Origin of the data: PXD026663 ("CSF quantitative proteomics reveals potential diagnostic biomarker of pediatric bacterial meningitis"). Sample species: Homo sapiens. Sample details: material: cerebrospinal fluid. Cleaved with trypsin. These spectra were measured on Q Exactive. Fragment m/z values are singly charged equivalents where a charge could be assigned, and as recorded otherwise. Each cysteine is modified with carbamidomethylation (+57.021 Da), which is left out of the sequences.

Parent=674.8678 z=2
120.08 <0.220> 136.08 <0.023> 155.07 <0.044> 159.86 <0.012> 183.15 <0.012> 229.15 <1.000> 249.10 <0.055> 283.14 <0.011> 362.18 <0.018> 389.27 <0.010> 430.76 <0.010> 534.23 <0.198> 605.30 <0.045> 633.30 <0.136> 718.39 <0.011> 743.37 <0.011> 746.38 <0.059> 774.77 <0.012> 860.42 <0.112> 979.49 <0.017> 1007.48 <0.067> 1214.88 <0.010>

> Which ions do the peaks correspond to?
229.15 = y2 +PL; 249.10 = b2 +[Gln->pyro-Glu]-QH; 362.18 = b3 +L; 534.23 = b5 +GD; 633.30 = b6 +V; 746.38 = b7 +L; 860.42 = b8 +N; 1007.48 = b9 +F; 605.30 = a6; 718.39 = a7; 979.49 = a9; 120.08 = imm F

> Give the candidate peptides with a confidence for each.
* [Gln->pyro-Glu]-QHLGDVLNFLPL | 99%